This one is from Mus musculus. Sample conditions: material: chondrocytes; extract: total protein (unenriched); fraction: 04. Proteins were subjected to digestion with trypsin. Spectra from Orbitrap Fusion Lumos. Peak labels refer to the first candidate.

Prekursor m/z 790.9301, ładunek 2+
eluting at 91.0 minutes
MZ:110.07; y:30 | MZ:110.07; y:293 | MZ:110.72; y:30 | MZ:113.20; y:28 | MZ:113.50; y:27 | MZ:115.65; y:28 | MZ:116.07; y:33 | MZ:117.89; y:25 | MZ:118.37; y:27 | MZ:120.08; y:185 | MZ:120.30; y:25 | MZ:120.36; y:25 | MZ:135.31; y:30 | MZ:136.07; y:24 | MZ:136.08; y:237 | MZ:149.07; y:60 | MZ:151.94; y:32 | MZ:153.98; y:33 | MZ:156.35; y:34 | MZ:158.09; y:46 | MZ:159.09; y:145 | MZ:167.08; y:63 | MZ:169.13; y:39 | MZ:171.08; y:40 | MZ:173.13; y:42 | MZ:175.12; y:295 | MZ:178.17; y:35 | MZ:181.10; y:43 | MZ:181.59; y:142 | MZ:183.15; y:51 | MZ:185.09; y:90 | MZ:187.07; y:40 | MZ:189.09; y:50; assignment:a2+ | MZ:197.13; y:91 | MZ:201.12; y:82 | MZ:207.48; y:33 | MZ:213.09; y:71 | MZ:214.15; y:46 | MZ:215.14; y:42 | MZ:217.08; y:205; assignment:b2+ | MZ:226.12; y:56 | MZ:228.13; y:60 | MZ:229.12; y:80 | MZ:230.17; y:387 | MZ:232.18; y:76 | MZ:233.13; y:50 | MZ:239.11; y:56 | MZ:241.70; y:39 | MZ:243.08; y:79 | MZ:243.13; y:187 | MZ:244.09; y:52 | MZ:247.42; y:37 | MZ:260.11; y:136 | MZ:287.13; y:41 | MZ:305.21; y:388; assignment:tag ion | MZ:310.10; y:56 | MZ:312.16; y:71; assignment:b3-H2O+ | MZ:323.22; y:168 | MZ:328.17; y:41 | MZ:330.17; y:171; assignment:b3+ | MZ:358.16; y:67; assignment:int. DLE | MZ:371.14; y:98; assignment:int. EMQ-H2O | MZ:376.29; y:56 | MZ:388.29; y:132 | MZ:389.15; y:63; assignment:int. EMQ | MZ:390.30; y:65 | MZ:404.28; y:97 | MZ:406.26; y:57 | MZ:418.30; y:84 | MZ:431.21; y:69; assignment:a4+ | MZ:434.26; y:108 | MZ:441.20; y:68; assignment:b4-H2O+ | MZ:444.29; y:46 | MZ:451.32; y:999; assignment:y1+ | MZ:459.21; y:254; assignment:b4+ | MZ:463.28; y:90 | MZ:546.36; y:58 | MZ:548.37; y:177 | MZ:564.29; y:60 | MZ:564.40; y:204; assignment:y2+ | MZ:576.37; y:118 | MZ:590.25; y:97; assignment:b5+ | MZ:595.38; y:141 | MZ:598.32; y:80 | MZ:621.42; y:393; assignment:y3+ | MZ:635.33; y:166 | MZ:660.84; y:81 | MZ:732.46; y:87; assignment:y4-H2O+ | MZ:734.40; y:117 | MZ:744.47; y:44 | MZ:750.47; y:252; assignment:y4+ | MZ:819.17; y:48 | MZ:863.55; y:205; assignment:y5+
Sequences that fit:
1) TDLEMQIEGLK[+304.2071] (prob. 99%)
Modified residues: a TMTpro tag on K11
Molecular formula: C62[13C]7H118N14[15N]2O23S
Theoretical neutral mass: 1579.8452 Da
Mass error: +0.3 ppm
Neutral mass: 1579.846 Da
Stretches of unproven order: T1-D2